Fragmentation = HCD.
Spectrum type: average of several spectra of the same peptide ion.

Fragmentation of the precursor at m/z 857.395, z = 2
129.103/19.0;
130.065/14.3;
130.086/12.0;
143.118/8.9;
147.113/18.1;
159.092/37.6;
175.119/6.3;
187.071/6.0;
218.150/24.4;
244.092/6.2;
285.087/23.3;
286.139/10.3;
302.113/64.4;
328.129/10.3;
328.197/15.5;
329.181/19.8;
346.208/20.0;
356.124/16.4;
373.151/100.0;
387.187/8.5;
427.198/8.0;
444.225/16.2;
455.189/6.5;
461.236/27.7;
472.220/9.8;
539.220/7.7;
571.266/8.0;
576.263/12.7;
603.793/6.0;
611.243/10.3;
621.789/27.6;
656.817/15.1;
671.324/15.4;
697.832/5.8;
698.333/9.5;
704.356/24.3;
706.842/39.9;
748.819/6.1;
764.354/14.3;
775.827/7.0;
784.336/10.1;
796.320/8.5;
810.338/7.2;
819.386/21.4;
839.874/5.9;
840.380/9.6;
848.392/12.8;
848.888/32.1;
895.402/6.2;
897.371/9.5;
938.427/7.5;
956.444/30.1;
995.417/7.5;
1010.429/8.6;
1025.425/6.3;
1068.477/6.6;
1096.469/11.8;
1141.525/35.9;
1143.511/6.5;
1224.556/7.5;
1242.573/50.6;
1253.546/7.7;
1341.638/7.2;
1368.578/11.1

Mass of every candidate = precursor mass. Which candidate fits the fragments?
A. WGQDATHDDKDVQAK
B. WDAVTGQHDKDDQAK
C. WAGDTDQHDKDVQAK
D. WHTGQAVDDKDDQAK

B, which is WDAVTGQHDKDDQAK. The b and y ion matches total 8 for A, 25 for B, 7 for C and 14 for D.

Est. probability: 0.99
Fragment assignments:
147.11 y1
218.15 y2
346.21 y3
461.24 y4
576.26 y5
704.36 y6
819.39 y7
956.44 y8
1141.53 y10
571.27 y10++
1242.57 y11
621.79 y11++
1341.64 y12
671.32 y12++
706.84 y13++
764.35 y14++
302.11 b2
373.15 b3
472.22 b4
895.40 b8
1010.43 b9
1253.55 b11
1368.58 b12
748.82 b13++
784.34 b14++
129.10 y1-H2O
130.09 y1-NH3
328.20 y3-H2O
329.18 y3-NH3
938.43 y8-H2O
1224.56 y11-H2O
697.83 y13-H2O++
698.33 y13-NH3++
775.83 b14-NH3++
444.23 a4
848.39 precursor-H2O++
848.89 precursor-NH3++
187.07 int(DA)
244.09 int(DQ)
286.14 int(DAV)
387.19 int(DAVT)
159.09 W immonium